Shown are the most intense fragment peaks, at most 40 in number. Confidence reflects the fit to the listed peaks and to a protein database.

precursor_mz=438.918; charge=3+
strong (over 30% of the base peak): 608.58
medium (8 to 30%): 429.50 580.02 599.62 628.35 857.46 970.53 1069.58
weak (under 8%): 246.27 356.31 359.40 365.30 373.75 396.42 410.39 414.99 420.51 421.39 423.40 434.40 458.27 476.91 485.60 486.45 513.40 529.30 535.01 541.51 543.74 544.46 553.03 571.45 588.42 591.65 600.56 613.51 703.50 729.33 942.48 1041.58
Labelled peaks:
ion	m/z
y2 +VK	246.27
y3 +L	359.40
y5 +TQ	588.42
y6 +D	703.50
y10++	580.02
y11++ +G	608.58
b8++	414.99
b10 +QL	1069.58
y11-H2O++	599.62
Best match: VGGRLEDTQLVK [very high, 99%]
Modified residues: none
Formula: C56H99N17O19
Theoretical neutral mass: 1313.7303 Da
Share of listed intensity explained: 52%
Bond coverage: 7 of 11
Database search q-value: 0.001
Source protein: T-complex protein 1 subunit epsilon (CCT5, A0A6J0V848)
Protein positions: 215-226
Protein's organism: Pogona vitticeps
Measured neutral mass: 1313.732 Da
Order not fixed by the main ion series: G3-E6, V11-K12

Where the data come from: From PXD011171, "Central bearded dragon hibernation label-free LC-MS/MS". Sampled organism(s): Pogona vitticeps. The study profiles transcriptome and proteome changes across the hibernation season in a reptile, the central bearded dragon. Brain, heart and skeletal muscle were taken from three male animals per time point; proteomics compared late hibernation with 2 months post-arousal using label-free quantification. The peptides result from digestion with trypsin. The instrument used was Orbitrap Fusion Lumos. Fragments were measured at unit resolution, so match them within 0.5 m/z.